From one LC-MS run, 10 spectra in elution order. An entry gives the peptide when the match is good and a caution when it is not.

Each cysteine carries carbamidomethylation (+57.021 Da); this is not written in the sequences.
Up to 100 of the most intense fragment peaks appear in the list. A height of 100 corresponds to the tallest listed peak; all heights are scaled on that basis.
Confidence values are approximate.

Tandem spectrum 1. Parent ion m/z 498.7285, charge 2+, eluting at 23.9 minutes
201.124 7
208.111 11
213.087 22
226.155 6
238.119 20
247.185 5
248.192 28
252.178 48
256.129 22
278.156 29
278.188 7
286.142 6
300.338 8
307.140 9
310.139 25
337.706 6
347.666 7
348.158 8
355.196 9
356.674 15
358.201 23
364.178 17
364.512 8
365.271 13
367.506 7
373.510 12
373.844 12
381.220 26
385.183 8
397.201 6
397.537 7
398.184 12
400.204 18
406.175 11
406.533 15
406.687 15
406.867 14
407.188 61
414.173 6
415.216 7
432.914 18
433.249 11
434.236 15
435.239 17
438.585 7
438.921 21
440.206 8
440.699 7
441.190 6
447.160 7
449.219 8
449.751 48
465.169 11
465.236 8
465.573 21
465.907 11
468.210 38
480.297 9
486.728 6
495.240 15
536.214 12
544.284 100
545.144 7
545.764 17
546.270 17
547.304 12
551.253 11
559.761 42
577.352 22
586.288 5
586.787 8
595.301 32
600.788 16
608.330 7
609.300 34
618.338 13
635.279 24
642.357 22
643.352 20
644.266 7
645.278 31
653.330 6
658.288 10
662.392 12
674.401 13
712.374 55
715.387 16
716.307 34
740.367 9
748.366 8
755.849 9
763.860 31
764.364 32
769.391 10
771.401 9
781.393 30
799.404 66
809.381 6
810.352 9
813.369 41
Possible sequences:
* VSS[Phospho]VYEAR[Label:13C(6)] [probable, 95%]
PTMs: phosphorylation on S3 and a heavy SILAC label on R8 | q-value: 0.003 | Species: Homo sapiens | Residues whose order the peaks leave open: V1-S2, A7-R8
Fragment assignments: 544.284 (y4); 799.404 (y7-H3PO4); 712.374 (y6-H3PO4); 252.178 (y2); 381.220 (y3); 256.129 (b3-H3PO4); 643.352 (y5); 400.204 (y7-H3PO4 2+); 355.196 (b4-H3PO4); 810.352 (y6)

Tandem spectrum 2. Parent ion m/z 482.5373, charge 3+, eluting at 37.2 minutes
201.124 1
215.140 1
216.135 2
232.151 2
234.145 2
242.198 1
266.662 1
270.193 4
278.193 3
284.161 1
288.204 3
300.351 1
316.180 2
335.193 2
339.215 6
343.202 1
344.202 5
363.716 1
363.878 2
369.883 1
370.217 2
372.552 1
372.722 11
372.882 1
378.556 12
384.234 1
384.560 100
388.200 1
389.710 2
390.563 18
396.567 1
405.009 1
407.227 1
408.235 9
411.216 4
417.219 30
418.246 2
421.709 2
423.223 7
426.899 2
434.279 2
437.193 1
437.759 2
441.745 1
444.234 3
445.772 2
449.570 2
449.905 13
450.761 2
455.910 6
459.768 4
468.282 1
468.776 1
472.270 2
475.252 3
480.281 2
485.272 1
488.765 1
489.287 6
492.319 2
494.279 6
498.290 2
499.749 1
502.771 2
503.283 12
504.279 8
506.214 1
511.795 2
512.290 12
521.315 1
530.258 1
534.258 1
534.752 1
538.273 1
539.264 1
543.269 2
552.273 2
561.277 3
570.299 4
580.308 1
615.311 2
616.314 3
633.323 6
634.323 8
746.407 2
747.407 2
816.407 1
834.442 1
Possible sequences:
* RLS[Phospho]S[Phospho]LRAS[Phospho]TSK [likely, 75%]
* RLS[Phospho]S[Phospho]LRAST[Phospho]SK [unlikely, 5%]
Species: Homo sapiens
Fragment assignments for the first candidate: 372.722 (y7-H3PO4 2+); 339.215 (b3-H3PO4); 270.193 (b2); 475.252 (y5-H3PO4); 421.709 (y7 2+); 234.145 (y2); 316.180 (y6-H3PO4 2+); 335.193 (y3); 216.135 (y2-H2O); 506.214 (b4-H3PO4); 388.200 (b6-H3PO4 2+); 437.193 (b3); 242.198 (a2)

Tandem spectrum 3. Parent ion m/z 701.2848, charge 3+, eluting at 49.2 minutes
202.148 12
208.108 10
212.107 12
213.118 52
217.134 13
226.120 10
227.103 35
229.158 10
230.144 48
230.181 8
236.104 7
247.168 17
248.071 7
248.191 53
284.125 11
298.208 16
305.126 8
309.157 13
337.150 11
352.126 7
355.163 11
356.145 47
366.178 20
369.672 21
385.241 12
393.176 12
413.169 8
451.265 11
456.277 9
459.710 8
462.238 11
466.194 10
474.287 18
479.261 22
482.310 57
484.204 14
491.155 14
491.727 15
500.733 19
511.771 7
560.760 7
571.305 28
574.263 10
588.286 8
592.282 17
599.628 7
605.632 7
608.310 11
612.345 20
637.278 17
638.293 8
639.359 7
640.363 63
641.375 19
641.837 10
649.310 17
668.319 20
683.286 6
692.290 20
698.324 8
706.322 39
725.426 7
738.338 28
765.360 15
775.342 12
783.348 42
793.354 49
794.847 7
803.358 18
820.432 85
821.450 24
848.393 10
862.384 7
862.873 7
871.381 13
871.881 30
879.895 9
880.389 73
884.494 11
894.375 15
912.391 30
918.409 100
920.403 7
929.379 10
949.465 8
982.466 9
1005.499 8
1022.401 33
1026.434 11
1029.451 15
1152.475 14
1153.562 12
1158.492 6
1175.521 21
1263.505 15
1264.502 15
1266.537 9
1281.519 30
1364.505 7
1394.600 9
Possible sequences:
* R[Label:13C(6)]ENGEGGSCS[Phospho]PFPS[Phospho]PEPK[Label:2H(4)] [probable, 90%]
PTMs: a heavy SILAC label on R1, phosphorylation on S10, phosphorylation on S14 and a SILAC label on K18 | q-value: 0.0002 | Species: Homo sapiens | Residues whose order the peaks leave open: R1-E5, C9-S10, P11-F12, P13-S14, P15-E16, P17-K18
Fragment assignments: 640.363 (y6-H3PO4); 248.191 (y2); 793.354 (b8); 706.322 (b7); 1022.401 (b10-H3PO4); 738.338 (y6); 369.672 (y6 2+); 474.287 (y4); 592.282 (b5); 765.360 (a8); 491.155 (int. PS[Phospho]PE); 775.342 (b8-H2O); 574.263 (b5-H2O); 456.277 (y4-H2O); 982.466 (y8); 1266.537 (b12-H3PO4); 230.181 (y2-H2O); 1364.505 (b12)

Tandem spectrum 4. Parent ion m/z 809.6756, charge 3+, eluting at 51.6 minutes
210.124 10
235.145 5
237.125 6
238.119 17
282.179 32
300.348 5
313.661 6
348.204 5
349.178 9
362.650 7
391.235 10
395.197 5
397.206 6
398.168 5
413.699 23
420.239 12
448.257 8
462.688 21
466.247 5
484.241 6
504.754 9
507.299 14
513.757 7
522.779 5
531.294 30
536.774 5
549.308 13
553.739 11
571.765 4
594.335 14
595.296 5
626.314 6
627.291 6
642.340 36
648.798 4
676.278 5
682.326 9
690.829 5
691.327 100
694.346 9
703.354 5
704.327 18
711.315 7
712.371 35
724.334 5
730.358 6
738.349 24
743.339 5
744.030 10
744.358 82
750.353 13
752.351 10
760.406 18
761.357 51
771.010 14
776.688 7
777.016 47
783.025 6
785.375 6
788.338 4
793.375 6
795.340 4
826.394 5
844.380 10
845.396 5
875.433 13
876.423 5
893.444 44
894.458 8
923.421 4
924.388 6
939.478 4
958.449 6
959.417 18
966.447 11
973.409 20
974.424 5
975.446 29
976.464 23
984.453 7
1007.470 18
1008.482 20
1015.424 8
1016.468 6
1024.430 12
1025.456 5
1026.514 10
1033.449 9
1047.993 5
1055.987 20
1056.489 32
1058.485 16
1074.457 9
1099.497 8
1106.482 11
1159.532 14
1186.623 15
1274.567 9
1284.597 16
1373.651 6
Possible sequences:
* R[Label:13C(6)]R[Label:13C(6)]VS[Phospho]S[Phospho]DEEHTVDSCISDMK[Label:2H(4)] [likely, 75%]
* R[Label:13C(6)]R[Label:13C(6)]VSS[Phospho]DEEHT[Phospho]VDSCISDMK[Label:2H(4)] [unlikely, 5%]
* R[Label:13C(6)]R[Label:13C(6)]VS[Phospho]SDEEHT[Phospho]VDSCISDMK[Label:2H(4)] [unlikely, 5%]
Species: Homo sapiens
Fragment assignments for the first candidate: 777.016 (precursor-H3PO4 3+); 282.179 (y2); 959.417 (y8); 1058.485 (y9); 1159.532 (y10); 1024.430 (b17-H3PO4 2+); 844.380 (y7); 1033.449 (b8-H3PO4); 484.241 (y4); 397.206 (y3); 743.339 (b12-H3PO4 2+); 648.798 (y11 2+)

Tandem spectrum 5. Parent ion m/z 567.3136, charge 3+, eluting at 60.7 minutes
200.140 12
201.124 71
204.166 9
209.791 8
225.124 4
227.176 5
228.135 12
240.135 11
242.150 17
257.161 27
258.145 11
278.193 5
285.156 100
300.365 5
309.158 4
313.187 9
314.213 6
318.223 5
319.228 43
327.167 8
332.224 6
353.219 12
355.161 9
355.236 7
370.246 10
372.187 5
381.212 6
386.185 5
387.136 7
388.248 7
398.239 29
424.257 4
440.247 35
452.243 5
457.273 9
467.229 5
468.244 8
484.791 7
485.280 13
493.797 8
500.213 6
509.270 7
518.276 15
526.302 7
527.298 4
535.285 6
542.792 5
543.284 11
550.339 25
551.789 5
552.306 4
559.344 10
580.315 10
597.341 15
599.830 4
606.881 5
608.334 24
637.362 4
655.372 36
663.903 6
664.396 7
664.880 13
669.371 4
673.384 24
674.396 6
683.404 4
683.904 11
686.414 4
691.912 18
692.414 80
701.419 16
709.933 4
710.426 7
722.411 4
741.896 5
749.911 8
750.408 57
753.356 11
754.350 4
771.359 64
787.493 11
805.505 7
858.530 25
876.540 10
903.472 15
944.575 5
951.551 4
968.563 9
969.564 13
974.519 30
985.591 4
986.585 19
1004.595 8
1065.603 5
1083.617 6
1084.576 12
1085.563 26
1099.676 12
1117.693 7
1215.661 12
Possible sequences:
* SLGNILQAK[Label:2H(4)]PTSS[Phospho]PAK[Label:2H(4)] [likely, 80%]
* SLGNILQAK[Label:2H(4)]PTS[Phospho]SPAK[Label:2H(4)] [unlikely, 15%]
Species: Homo sapiens
Fragment assignments for the first candidate: 285.156 (int. LGN); 201.124 (b2); 771.359 (y7); 750.408 (y14 2+); 319.228 (y3); 974.519 (y9); 398.239 (int. LGNI); 608.334 (y11 2+); 673.384 (y7-H3PO4); 242.150 (int. LQ); 701.419 (y14-H3PO4 2+); 903.472 (y8); 664.880 (y12 2+); 228.135 (int. NI); 1215.661 (y11); 1084.576 (y10-H2O); 200.140 (int. NI-CO); 753.356 (y7-H2O); 258.145 (b3); 240.135 (b3-H2O); 543.284 (y10-NH3 2+); 559.344 (y11-H3PO4 2+); 876.540 (y9-H3PO4); 313.187 (int. LQA); 355.161 (b4-NH3); 204.166 (y2-H2O); 468.244 (b5-NH3); 1004.595 (y10-H3PO4); 355.236 (int. ILQ); 1117.693 (y11-H3PO4); 805.505 (y8-H3PO4); 388.248 (y4-H3PO4); 332.224 (int. QAK[Label:2H(4)]); 551.789 (y10 2+); 741.896 (y14-NH3 2+); 227.176 (int. IL); 386.185 (y7 2+); 452.243 (y8 2+); 372.187 (b4); 542.792 (y10-H2O 2+)

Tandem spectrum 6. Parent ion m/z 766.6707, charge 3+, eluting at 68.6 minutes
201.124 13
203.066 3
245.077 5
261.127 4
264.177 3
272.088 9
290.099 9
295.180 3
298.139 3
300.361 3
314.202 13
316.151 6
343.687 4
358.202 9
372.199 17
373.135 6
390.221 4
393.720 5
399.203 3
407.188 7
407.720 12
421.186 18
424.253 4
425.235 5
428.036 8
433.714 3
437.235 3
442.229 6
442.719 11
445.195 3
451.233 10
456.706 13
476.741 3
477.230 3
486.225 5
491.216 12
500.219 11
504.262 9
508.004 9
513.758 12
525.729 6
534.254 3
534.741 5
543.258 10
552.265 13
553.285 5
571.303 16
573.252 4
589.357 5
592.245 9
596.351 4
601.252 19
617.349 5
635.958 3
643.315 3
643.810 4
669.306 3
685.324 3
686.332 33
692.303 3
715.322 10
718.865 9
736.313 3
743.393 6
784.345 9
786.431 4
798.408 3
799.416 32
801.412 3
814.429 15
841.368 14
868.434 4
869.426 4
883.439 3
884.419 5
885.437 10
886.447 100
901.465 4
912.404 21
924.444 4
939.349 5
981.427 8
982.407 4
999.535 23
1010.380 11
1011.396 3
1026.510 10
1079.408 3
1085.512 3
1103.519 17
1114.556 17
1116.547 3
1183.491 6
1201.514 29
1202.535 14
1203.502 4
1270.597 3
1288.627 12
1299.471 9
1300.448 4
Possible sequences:
* R[Label:13C(6)]TGS[Phospho]NIS[Phospho]GASSDISLDEQYK[Label:2H(4)] [probable, 95%]
PTMs: a heavy SILAC label on R1, phosphorylation on S4, phosphorylation on S7 and a SILAC label on K20 | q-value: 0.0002 | Species: Homo sapiens | Residues whose order the peaks leave open: R1-T2, G3-I6, S7-G8, E17-Q18, Y19-K20
Fragment assignments: 886.447 (y7); 686.332 (y5); 799.416 (y6); 999.535 (y8); 912.404 (b9-H3PO4); 601.252 (b12-H3PO4 2+); 421.186 (b8-H3PO4 2+); 1114.556 (y9); 571.303 (y4); 841.368 (b8-H3PO4); 456.706 (b9-H3PO4 2+); 201.124 (int. IS); 314.202 (y2); 1288.627 (y11); 500.219 (b10-H3PO4 2+); 1010.380 (b9); 715.322 (b6); 272.088 (int. SSD-H2O); 290.099 (int. SSD); 784.345 (b7-H3PO4); 1299.471 (b12); 504.262 (b5-H3PO4); 316.151 (int. SDI); 373.135 (int. DEQ); 617.349 (b6-H3PO4); 425.235 (y3-NH3); 553.285 (y4-H2O); 245.077 (int. DE); 939.349 (b8); 868.434 (y7-H2O); 390.221 (b4-H3PO4); 869.426 (y7-NH3); 424.253 (y3-H2O); 1270.597 (y11-H2O); 203.066 (int. SD); 445.195 (int. SLDE); 1079.408 (b10-H2O); 669.306 (y5-NH3); 264.177 (b2); 298.139 (int. SDI-H2O)

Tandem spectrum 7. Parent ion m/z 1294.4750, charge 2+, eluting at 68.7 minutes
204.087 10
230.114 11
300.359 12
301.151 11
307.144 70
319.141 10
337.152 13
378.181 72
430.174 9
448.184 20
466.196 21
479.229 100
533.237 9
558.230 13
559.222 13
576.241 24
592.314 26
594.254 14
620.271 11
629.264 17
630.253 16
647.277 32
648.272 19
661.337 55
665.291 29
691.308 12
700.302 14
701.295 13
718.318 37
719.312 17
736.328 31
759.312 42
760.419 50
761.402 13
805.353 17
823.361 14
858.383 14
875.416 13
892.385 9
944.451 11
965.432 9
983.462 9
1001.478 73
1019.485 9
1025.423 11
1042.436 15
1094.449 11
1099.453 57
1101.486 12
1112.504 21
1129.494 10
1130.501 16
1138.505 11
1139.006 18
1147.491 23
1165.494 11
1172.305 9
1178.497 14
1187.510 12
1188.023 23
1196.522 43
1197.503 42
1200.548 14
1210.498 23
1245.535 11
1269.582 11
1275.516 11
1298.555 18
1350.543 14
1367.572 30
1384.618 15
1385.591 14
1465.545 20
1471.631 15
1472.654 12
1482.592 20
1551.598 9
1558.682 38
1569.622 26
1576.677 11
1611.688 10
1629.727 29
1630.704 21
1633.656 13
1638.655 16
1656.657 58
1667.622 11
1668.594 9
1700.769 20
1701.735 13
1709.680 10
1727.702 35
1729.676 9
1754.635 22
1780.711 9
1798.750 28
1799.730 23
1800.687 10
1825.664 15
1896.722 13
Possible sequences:
* GGSYTQAASSDS[Phospho]AQGS[Phospho]DVS[Phospho]LTACK [probable, 85%]
* GGSYTQAASS[Phospho]DSAQGS[Phospho]DVS[Phospho]LTACK [unlikely, 10%]
PTMs: phosphorylation on S12, phosphorylation on S16 and phosphorylation on S19 | Species: Homo sapiens | Residues whose order the peaks leave open: G1-T5, S10-D11, S12-D17, C23-K24
Fragment assignments for the first candidate: 479.229 (y4); 378.181 (y3); 307.144 (y2); 1099.453 (y10-H3PO4); 661.337 (y6-H3PO4); 759.312 (y6); 718.318 (b8-H2O); 647.277 (b7-H2O); 736.328 (b8); 665.291 (b7); 592.314 (y5); 576.241 (b6-H2O); 1754.635 (y16-H3PO4); 466.196 (b5); 1465.545 (y13-H3PO4); 448.184 (b5-H2O); 1298.555 (y12-H3PO4); 805.353 (b9-H2O); 1042.436 (y9-H3PO4); 1825.664 (y17-H3PO4); 594.254 (b6); 858.383 (y7); 823.361 (b9); 1896.722 (y18-H3PO4); 301.151 (int. TQA); 1025.423 (b11); 230.114 (int. TQ); 1094.449 (b12-H3PO4); 1667.622 (y15-H3PO4); 892.385 (b10-H2O)

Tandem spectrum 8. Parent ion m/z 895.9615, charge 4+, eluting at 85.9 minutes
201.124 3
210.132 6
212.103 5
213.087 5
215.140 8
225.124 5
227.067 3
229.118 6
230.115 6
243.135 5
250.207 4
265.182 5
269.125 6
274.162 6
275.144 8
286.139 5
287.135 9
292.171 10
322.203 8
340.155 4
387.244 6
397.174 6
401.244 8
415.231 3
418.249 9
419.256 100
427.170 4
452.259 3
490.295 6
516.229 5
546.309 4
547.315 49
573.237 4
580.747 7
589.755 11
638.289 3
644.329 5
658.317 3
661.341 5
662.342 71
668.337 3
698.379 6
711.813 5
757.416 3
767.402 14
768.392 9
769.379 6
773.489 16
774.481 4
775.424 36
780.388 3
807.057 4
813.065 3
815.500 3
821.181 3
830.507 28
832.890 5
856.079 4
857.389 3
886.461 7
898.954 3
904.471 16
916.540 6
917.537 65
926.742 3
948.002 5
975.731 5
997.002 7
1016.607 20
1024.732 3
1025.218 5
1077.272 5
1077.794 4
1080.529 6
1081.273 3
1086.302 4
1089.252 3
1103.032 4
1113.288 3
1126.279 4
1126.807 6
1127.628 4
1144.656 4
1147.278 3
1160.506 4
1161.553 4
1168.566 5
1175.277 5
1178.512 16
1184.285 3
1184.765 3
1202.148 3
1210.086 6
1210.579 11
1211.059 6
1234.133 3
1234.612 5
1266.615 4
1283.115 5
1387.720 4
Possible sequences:
* VPVHQHS[Phospho]PSEPFLEK[Label:2H(4)]PVPDMTQVSGPNAQLVK[Label:2H(4)] [probable, 95%]
PTMs: phosphorylation on S7, a SILAC label on K15 and a SILAC label on K32 | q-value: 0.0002 | Species: Homo sapiens | Residues whose order the peaks leave open: V1-H6, S7-E10, L13-E14, P16-V17, P18-D19, P26-L30, V31-K32
Fragment assignments: 917.537 (y9); 830.507 (y8); 1016.607 (y10); 1178.512 (b10); 773.489 (y7); 767.402 (b7-H3PO4); 1210.579 (b21-NH3 2+); 589.755 (b10 2+); 580.747 (b10-H2O 2+); 997.002 (b17 2+); 387.244 (y7 2+); 1210.086 (b21-H2O 2+); 269.125 (int. GPN); 698.379 (b6); 1080.529 (b10-H3PO4); 1283.115 (b22 2+); 1168.566 (b20 2+); 516.229 (b9-H2O 2+); 711.813 (b12 2+); 832.890 (b14 2+); 948.002 (b17-H3PO4 2+); 1103.032 (b19 2+); 250.207 (y2); 1127.628 (y11-NH3); 1160.506 (b10-H2O); 573.237 (int. PDMTQ); 1144.656 (y11); 813.065 (b21 3+); 1202.148 (y22 2+); 638.289 (b11 2+); 1234.133 (b22-H3PO4 2+); 898.954 (b15 2+)

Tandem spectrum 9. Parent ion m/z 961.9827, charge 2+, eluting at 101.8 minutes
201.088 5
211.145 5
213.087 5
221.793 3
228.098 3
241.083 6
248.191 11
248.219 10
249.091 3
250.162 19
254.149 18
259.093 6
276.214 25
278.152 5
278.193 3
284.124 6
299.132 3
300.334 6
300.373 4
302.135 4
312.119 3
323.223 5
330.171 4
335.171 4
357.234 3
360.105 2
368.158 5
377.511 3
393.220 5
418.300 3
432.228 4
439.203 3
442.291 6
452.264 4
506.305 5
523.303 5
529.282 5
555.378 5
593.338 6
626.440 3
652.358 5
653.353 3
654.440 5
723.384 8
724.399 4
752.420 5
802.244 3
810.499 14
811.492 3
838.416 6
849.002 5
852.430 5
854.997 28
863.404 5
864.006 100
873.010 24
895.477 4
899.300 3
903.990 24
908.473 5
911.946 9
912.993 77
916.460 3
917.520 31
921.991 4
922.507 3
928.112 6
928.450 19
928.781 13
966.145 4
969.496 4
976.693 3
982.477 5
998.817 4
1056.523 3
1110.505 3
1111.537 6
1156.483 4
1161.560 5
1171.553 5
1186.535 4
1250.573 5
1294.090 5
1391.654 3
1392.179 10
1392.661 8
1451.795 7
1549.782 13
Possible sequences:
* R[Label:13C(6)]IPS[Phospho]IVSS[Phospho]PLNSPLDR[Label:13C(6)] [likely, 80%]
* R[Label:13C(6)]IPS[Phospho]IVS[Phospho]SPLNSPLDR[Label:13C(6)] [unlikely, 10%]
Species: Homo sapiens
Fragment assignments for the first candidate: 912.993 (precursor-H3PO4 2+); 917.520 (y8); 276.214 (b2); 1549.782 (y14-H3PO4); 248.219 (a2); 442.291 (b4-H3PO4); 593.338 (y5); 908.473 (b8-H3PO4); 863.404 (b15-NH3 2+); 752.420 (b6); 1171.553 (y10); 555.378 (b5-H3PO4); 654.440 (b6-H3PO4); 506.305 (y4); 653.353 (b5)

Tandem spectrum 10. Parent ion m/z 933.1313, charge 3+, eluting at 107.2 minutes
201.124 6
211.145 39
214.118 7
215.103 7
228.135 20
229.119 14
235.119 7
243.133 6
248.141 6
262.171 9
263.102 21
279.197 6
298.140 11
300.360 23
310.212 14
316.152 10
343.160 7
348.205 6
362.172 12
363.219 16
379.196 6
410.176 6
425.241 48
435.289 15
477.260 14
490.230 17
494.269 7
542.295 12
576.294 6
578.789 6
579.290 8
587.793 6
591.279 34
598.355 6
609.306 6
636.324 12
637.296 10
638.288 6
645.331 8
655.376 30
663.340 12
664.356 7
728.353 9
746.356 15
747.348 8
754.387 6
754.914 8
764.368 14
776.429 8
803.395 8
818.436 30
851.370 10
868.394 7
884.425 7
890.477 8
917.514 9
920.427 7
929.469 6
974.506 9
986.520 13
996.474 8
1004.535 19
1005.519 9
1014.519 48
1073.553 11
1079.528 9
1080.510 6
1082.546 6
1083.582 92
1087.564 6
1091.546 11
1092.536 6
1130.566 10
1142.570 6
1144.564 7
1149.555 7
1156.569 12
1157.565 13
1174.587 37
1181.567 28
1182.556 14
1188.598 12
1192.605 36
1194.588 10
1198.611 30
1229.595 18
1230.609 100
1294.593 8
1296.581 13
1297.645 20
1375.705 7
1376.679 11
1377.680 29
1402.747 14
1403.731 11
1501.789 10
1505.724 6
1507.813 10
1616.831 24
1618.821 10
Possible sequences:
* IDSIPHLNNSTPLVDPS[Phospho]VYGYGVQK[Label:2H(4)] [confident, 99%]
PTMs: phosphorylation on S17 and a SILAC label on K25 | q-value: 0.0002 | Species: Homo sapiens | Residues whose order the peaks leave open: I1-D2, I4-H6, P16-S17, G22-V23, Q24-K25
Fragment assignments: 1083.582 (y10-H3PO4); 425.241 (int. PLVD); 211.145 (int. IP); 1174.587 (b11-H2O); 1192.605 (b11); 591.279 (y10 2+); 655.376 (y6); 818.436 (y7); 1198.611 (y11-H3PO4); 1181.567 (y10); 1616.831 (b15); 228.135 (int. LN); 1004.535 (b9); 746.356 (y13-NH3 2+); 435.289 (y4); 1402.747 (b13); 310.212 (int. PLV); 229.119 (b2); 986.520 (b9-H2O); 1296.581 (y11); 542.295 (y10-H3PO4 2+); 636.324 (b12-H2O 2+); 663.340 (b6); 1073.553 (b10-H2O); 298.140 (b3-H2O); 1091.546 (b10); 1501.789 (b14); 1507.813 (y14-H3PO4); 316.152 (b3); 917.514 (y8); 262.171 (y2-NH3); 645.331 (b12 2+); 776.429 (b7); 890.477 (b8); 803.395 (y14 2+); 235.119 (int. PH); 215.103 (int. VD); 279.197 (y2); 598.355 (y5); 1087.564 (y20-H3PO4 2+); 576.294 (int. PHLNN); 587.793 (b11-H2O 2+); 348.205 (int. IPH); 201.124 (a2)

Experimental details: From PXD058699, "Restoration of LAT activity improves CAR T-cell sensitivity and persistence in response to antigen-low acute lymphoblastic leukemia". The sample derives from Homo sapiens. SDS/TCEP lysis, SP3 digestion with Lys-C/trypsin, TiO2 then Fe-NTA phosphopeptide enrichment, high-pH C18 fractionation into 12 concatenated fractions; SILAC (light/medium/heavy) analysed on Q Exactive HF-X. Recorded for this sample: strain: Jurkat (CD22BBz CAR clone) co-incubated with NALM6; material: cells; time: 15 min co-incubation; extract: phosphopeptides (TiO2 and Fe-NTA enrichment); fraction: high pH fraction 6. The proteins were cleaved with trypsin. The spectra come from Q Exactive HF-X, and fragmentation was by HCD.